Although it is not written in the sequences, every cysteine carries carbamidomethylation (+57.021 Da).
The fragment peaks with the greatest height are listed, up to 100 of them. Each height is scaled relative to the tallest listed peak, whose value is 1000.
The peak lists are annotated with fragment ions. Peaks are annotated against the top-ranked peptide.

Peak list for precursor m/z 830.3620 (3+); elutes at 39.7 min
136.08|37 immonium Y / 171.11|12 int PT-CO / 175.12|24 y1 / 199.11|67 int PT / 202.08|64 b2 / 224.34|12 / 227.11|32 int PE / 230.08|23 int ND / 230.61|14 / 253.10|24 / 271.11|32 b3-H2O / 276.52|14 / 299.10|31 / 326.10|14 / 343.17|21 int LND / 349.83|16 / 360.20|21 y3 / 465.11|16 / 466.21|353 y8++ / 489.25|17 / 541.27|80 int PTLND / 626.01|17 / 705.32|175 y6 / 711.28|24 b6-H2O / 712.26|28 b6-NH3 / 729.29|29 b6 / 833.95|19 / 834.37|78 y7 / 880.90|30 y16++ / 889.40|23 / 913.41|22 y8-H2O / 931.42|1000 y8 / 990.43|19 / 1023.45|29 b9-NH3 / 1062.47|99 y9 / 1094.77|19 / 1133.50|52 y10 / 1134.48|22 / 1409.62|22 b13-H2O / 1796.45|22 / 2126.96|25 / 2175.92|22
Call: NSSYYNPTLNDSAMPESEENAR
Confidence: strong
Not ruled out: none close
Modifications: none | Monoisotopic mass: 2488.0449 Da | Precursor error: +7.8 ppm | Bond coverage: 9 of 21 | Protein: Mucin-15 (MUC15, Q8N387) | Protein positions: 298-319 | Neutral mass: 2488.064 Da | Order not shown by the fragments: N1-S2, S3-N6, P7-S12, S17-E19, N20-A21

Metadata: In terms of species, the sample is from Homo sapiens. How were the ions fragmented? By HCD.